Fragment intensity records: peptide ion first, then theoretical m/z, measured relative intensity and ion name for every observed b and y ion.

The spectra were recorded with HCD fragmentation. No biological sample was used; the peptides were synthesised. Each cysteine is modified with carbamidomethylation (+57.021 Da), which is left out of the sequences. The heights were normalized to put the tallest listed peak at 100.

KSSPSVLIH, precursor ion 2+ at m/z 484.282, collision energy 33
<pre>
156.077; 100 "y1",
216.134; 6 "b2",
269.161; 21 "y2",
303.166; 4 "b3",
333.203; 4 "y6^2",
382.245; 9 "y3",
481.313; 2 "y4",
487.251; 1 "b5",
568.345; 5 "y5",
586.320; 7 "b6",
665.398; 15 "y6",
699.404; 11 "b7",
752.430; 10 "y7",
812.488; 10 "b8",
839.462; 17 "y8"
</pre>

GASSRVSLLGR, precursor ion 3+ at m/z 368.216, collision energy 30
<pre>
129.066; 11 "b2",
175.119; 9 "y1",
232.140; 9 "y2",
345.224; 13 "y3",
400.759; 2 "y7^2",
444.275; 15 "y8^2",
458.309; 5 "y4",
459.231; 1 "b5",
487.791; 100 "y9^2",
523.309; 1 "y10^2",
545.341; 10 "y5",
644.409; 7 "y6"
</pre>

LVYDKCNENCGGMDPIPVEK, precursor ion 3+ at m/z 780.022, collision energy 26
<pre>
147.113; 8 "y1",
213.160; 52 "b2",
276.155; 10 "y2",
341.710; 5 "y6^2",
375.224; 2 "y3",
376.223; 5 "b3",
464.744; 3 "y8^2",
472.277; 100 "y4",
491.250; 2 "b4",
511.734; 2 "b8^2",
568.756; 5 "b9^2",
601.781; 9 "y11^2",
648.771; 11 "b10^2",
658.802; 6 "y12^2",
677.282; 5 "b11^2",
682.413; 66 "y6",
705.792; 6 "b12^2",
797.440; 36 "y7",
828.826; 13 "b14^2",
877.353; 2 "b15^2",
893.419; 5 "b7",
928.481; 11 "y8",
933.895; 3 "b16^2",
981.921; 12 "y17^2",
982.421; 16 "b17^2",
985.502; 16 "y9",
1022.461; 11 "b8",
1042.524; 30 "y10",
1063.453; 92 "y18^2",
1112.987; 6 "y19^2",
1136.504; 9 "b9",
1202.554; 10 "y11"
</pre>

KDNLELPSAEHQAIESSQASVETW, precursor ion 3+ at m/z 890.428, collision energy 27
<pre>
205.097; 69 "y1",
306.145; 100 "y2",
435.187; 14 "y3",
600.299; 10 "b5",
681.836; 14 "b12^2",
713.383; 28 "b6",
717.355; 21 "b13^2",
773.897; 34 "b14^2",
838.418; 41 "b15^2",
881.934; 31 "b16^2",
925.450; 17 "b17^2",
989.479; 28 "b18^2",
1024.998; 38 "b19^2",
1068.514; 31 "b20^2",
1097.547; 7 "b10",
1118.048; 24 "b21^2",
1182.569; 41 "b22^2",
1233.093; 10 "b23^2"
</pre>

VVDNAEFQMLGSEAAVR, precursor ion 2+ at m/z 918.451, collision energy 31
<pre>
175.119; 48 "y1",
199.144; 18 "b2",
274.187; 9 "y2",
314.171; 18 "b3",
345.224; 10 "y3",
416.262; 19 "y4",
499.251; 21 "b5",
545.304; 10 "y5",
628.294; 10 "b6",
632.336; 23 "y6",
689.358; 100 "y7",
802.442; 79 "y8",
933.482; 70 "y9",
1061.541; 62 "y10",
1208.609; 78 "y11",
1337.652; 46 "y12",
1408.689; 25 "y13",
1637.759; 12 "y15"
</pre>

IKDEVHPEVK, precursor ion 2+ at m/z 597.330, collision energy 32
<pre>
147.113; 13 "y1",
242.186; 15 "b2",
246.181; 28 "y2",
357.213; 10 "b3",
375.224; 3 "y3",
472.277; 68 "y4",
474.743; 8 "b8^2",
476.740; 4 "y8^2",
486.256; 3 "b4",
524.277; 5 "b9^2",
540.788; 67 "y9^2",
585.324; 5 "b5",
609.336; 22 "y5",
708.404; 12 "y6",
722.383; 24 "b6",
819.436; 3 "b7",
837.446; 15 "y7",
948.479; 11 "b8",
952.473; 100 "y8",
1047.547; 5 "b9",
1080.568; 10 "y9"
</pre>